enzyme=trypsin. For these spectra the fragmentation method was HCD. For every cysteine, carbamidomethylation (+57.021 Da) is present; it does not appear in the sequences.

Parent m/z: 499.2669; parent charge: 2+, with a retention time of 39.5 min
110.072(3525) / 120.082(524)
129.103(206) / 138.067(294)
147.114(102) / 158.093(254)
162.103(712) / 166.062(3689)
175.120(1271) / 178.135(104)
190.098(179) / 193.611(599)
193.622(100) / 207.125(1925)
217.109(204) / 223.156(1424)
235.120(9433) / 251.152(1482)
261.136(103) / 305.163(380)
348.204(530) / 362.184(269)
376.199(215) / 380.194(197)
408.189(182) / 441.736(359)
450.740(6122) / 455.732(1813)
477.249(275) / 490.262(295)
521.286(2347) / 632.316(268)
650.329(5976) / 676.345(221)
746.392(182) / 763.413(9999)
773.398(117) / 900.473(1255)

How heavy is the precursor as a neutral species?
Taking the proton mass 1.00728 off the m/z and then multiplying by 2 gives 996.519 Da.

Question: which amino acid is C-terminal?
R (arginine).

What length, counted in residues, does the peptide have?
Number of residues: 9.

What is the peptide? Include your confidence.
PHLEGAAFR
Certainty: 0.99
Competing matches: -

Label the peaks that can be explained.
imm H (110.072), imm F (120.082), y1-NH3+ (158.093), y1+ (175.120), a2+ (207.125), b2-H2O+ (217.109), internal HL-CO (223.156), b2+ (235.120), internal HL (251.152), y2-NH3+ (305.163), b3+ (348.204), internal HLE-H2O (362.184), y3-NH3+ (376.199), internal HLE (380.194), y8-H2O++ (441.736), y8++ (450.740), b4+ (477.249), p-H2O++ (490.262), y5+ (521.286), y6-H2O+ (632.316), y6+ (650.329), b7+ (676.345), y7-NH3+ (746.392), y7+ (763.413), y8+ (900.473)

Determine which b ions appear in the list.
b2, b3, b4 and b7.

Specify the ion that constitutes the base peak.
The peak at m/z 763.413 is y7+: the last 7 residues (LEGAAFR), charge 1+.

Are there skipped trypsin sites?
No missed cleavages.

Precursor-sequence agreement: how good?
The calculated m/z is 499.2643, so the error is +5.1 ppm.